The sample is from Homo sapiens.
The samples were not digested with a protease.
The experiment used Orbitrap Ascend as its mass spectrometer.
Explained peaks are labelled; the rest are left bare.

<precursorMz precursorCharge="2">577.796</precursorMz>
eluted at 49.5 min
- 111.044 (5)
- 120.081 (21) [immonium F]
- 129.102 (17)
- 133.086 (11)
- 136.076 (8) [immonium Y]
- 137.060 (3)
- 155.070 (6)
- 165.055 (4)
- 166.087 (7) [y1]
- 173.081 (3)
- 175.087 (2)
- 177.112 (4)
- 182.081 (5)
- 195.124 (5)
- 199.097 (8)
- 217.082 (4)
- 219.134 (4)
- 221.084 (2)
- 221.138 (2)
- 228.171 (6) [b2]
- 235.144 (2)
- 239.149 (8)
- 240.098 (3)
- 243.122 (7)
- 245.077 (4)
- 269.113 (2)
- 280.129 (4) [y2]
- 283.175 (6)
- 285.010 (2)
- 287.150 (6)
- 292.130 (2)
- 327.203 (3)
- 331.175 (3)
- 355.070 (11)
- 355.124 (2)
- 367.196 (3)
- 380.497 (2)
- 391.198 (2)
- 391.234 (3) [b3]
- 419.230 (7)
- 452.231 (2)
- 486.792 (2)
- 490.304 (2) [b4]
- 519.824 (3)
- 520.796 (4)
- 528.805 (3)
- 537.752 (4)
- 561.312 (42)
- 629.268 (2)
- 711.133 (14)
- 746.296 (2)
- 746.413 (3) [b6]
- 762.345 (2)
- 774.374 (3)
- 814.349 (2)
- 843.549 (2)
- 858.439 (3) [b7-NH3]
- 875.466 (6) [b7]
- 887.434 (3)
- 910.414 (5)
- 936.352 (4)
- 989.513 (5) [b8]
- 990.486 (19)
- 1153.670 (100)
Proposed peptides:
* VKYVQQENF: probable, 90%
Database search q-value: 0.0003
From protein: Inactive rhomboid protein 1 (RHBDF1, Q96CC6)
Location: 451-459
Taxon: Homo sapiens
Observed mass: 1153.577 Da